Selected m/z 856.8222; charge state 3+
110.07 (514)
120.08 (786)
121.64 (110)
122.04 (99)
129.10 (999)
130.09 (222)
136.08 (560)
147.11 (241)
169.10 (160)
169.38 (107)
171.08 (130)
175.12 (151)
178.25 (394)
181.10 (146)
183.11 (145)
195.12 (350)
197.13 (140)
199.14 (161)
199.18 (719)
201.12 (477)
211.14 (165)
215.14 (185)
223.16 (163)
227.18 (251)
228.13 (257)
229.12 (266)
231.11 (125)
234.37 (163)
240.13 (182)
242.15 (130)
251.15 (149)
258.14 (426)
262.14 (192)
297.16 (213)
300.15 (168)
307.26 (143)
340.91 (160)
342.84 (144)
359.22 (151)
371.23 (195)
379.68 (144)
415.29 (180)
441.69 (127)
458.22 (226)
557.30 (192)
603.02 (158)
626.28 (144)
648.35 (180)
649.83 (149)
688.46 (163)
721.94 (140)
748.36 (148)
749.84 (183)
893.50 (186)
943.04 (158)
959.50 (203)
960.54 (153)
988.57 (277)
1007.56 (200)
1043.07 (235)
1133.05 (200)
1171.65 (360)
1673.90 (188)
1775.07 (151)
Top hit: ILSGIAEVIGEQEKIVQITTAIDK, probability 90%
Formula: C114H198N28O38
Monoisotopic mass: 2567.4422 Da
Error: +1.0 ppm
Explained intensity: 36%
Measured neutral mass: 2567.445 Da
Residues whose order the peaks leave open: S3-G4, I9-I15, V16-I18, T19-I22
Assignments:
y1-18 129.10
y1-17 130.09
y1 147.11
a2 199.18
b2 227.18
int LSG-18 240.13
int GIA 242.15
int LSG 258.14
y2 262.14
int AEV 300.15
b4 371.23
y6 648.35
y16^2+ 893.50
y17^2+ 943.04
y9 988.57
y18^2+ 1007.56
y19^2+ 1043.07
y22^2+ 1171.65

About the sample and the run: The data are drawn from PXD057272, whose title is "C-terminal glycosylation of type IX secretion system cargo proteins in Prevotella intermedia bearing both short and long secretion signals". Sample species: Prevotella intermedia ATCC 25611 = DSM 20706. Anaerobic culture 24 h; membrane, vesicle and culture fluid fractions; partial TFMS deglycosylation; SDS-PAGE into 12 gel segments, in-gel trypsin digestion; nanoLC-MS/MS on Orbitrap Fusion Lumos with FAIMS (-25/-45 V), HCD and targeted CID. Experimental condition: strain: ATCC 25611; medium: brain-heart infusion and tryptic soy broth with hemin, vitamin K and cysteine; time: 24 h growth. The protease here was trypsin. Run on Orbitrap Fusion Lumos.